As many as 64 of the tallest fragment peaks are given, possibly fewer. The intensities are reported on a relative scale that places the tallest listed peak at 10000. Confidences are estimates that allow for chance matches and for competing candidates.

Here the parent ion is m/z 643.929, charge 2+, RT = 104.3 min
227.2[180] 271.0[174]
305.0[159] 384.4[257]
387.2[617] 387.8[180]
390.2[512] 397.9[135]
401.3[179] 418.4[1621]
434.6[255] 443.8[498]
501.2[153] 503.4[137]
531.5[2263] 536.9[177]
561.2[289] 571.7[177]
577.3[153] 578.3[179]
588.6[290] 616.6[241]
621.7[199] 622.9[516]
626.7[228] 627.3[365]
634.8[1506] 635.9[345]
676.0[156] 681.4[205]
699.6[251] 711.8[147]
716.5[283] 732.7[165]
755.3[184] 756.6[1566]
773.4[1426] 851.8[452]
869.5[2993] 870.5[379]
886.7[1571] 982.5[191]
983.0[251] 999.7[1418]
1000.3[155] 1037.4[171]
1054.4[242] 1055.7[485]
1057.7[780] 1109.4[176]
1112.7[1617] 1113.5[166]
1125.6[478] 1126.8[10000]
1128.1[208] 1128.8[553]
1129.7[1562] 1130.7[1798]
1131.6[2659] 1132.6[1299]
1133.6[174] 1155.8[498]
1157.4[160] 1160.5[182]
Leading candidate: (+304.21)-LLGQGLLLR
Match confidence: confident, 99%
Competing matches: -
Chemical formula: C53[13C]7H108N14[15N]2O14
Calculated monoisotopic mass: 1285.8406 Da
Matched intensity: 37%
Bonds covered: 8 of 8
Precursor neutral mass: 1285.843 Da
Fragment annotation:
227.2[180](none) 271.0[174](none)
305.0[159](none) 384.4[257](y3-NH3)
387.2[617](none) 387.8[180](none)
390.2[512](a1) 397.9[135](none)
401.3[179](none) 418.4[1621](b1)
434.6[255](none) 443.8[498](none)
501.2[153](none) 503.4[137](none)
531.5[2263](b2) 536.9[177](none)
561.2[289](none) 571.7[177](none)
577.3[153](none) 578.3[179](none)
588.6[290](b3) 616.6[241](none)
621.7[199](none) 622.9[516](none)
626.7[228](none) 627.3[365](none)
634.8[1506](precursor-H2O++) 635.9[345](none)
676.0[156](none) 681.4[205](y6-H2O)
699.6[251](none) 711.8[147](none)
716.5[283](b4) 732.7[165](none)
755.3[184](none) 756.6[1566](y7)
773.4[1426](b5) 851.8[452](none)
869.5[2993](y8 or b6-NH3) 870.5[379](none)
886.7[1571](b6) 982.5[191](none)
983.0[251](none) 999.7[1418](b7)
1000.3[155](none) 1037.4[171](none)
1054.4[242](none) 1055.7[485](none)
1057.7[780](none) 1109.4[176](none)
1112.7[1617](b8) 1113.5[166](none)
1125.6[478](none) 1126.8[10000](none)
1128.1[208](none) 1128.8[553](none)
1129.7[1562](none) 1130.7[1798](none)
1131.6[2659](none) 1132.6[1299](none)
1133.6[174](none) 1155.8[498](none)
1157.4[160](none) 1160.5[182](none)

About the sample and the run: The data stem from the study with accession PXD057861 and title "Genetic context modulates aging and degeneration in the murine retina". The sample comes from Mus musculus. Cleaved with trypsin. Fragmentation by CID; spectra measured on Orbitrap Eclipse. Fragment masses are of low resolution, good to about 0.5 m/z.